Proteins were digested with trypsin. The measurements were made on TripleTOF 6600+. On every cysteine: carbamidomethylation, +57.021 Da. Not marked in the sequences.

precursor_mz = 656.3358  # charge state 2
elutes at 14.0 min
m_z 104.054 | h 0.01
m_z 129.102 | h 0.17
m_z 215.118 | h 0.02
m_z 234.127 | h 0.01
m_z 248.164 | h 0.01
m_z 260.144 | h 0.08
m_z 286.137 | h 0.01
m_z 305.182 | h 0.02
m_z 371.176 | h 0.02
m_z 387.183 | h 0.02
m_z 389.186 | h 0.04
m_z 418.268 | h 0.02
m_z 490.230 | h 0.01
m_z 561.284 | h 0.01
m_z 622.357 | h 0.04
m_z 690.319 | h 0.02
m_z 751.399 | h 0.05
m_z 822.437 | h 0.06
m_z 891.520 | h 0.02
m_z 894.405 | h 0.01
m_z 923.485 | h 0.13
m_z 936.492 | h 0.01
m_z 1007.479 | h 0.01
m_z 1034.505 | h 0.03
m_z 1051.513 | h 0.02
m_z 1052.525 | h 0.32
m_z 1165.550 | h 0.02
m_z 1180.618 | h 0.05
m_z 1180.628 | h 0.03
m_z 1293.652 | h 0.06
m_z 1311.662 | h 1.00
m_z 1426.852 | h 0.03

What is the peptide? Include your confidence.
1) MKETAEGFLGTK [99%]

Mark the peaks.
immonium M (104.054), y(1)-H2O (129.102), y(2) (248.164), b(2) (260.144), y(3) (305.182), b(3)-H2O (371.176), b(3) (389.186), y(4) (418.268), b(4) (490.230), y(6) (622.357), b(6) (690.319), y(7) (751.399), y(8) (822.437), b(8) (894.405), y(9) (923.485), b(9) (1007.479), y(10)-H2O (1034.505), y(10) (1052.525), b(11) (1165.550), y(11) (1180.618), parent (1311.662)

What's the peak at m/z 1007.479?
The peak at m/z 1007.479 belongs to b(9), i.e. the first 9 residues (MKETAEGFL), charge 1+.

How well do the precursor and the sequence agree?
The calculated value is m/z 656.3343, and the resulting error is +2.3 ppm.

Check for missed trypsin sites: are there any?
After K2; 1 in total.